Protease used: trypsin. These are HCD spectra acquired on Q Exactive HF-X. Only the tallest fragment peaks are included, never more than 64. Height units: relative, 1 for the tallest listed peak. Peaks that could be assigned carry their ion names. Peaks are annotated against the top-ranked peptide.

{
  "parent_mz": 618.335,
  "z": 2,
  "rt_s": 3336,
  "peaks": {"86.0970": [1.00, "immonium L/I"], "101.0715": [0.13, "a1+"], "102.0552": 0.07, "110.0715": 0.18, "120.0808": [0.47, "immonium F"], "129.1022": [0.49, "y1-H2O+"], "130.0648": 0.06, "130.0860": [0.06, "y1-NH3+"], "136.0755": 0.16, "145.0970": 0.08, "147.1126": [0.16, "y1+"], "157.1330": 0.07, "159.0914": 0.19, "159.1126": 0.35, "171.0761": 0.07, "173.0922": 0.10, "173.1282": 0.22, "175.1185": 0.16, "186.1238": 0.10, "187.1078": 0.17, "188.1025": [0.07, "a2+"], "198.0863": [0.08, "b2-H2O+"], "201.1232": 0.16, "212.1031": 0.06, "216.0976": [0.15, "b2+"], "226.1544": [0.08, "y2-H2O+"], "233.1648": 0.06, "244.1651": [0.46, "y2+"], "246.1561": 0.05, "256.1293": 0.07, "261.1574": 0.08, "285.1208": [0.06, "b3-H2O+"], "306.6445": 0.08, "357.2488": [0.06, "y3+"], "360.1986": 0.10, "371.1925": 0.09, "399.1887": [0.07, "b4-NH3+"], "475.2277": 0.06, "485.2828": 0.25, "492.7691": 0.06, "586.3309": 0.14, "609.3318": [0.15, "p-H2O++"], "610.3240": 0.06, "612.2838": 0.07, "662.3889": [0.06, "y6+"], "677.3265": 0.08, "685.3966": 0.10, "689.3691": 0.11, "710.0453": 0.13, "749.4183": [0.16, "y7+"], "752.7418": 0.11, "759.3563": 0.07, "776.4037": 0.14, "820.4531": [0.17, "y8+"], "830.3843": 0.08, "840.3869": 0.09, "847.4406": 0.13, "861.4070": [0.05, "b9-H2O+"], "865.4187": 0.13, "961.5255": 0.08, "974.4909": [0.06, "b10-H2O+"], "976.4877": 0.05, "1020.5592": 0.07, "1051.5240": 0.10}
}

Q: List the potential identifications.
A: {"QSSLASASFLPK": "secure, 99%"}
Looks chimeric with: RYDLEYWAFHDGQR [z=3] - 175.1185 (y1+) | 360.1986 (y3+) | 475.2277 (y4+) | 612.2838 (y5+) | 677.3265 (b5+) | 759.3563 (y6+) | 830.3843 (y7+) | 840.3869 (b6+)